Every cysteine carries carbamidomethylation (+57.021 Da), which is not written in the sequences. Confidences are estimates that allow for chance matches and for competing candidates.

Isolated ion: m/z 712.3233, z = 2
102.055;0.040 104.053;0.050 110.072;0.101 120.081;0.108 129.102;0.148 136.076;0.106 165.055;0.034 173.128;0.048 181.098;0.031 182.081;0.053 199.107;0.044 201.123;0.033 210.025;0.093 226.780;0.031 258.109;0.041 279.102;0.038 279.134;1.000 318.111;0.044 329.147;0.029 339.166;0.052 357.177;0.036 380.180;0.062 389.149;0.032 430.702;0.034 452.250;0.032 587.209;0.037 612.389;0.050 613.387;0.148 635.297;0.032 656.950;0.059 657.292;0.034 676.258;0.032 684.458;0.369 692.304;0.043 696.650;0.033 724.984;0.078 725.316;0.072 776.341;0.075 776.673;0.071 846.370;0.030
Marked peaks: 182.081 -> y1 | 279.134 -> y2 | 380.180 -> y3 | 635.297 -> y6 | 318.111 -> b3 | 389.149 -> b4 | 676.258 -> b7 | 846.370 -> b9 | 181.098 -> internal PT-H2O | 199.107 -> internal PT | 258.109 -> internal ADA | 329.147 -> internal ADAA | 357.177 -> internal GPTT | 102.055 -> E immonium | 104.053 -> M immonium | 136.076 -> Y immonium
Likeliest peptide: MADAASELGPTTPY, probability 0.99
Modified residues: none; Elemental formula: C61H94N14O23S; Theoretical neutral mass: 1422.6337 Da; Precursor error: -1.2 ppm; Bonds covered: 8 of 13; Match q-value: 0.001; Observed mass: 1422.632 Da

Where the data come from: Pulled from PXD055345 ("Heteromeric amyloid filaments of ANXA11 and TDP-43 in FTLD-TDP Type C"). The sample was obtained from Homo sapiens. The sample: material: prefrontal cortex, sarkosyl-insoluble filament extract; clinical group: FTLD-TDP type C; extract: sarkosyl-insoluble, chymotrypsin digest; fraction: 1. Digestion: chymotrypsin. Recorded with HCD fragmentation (instrument: Q Exactive Plus).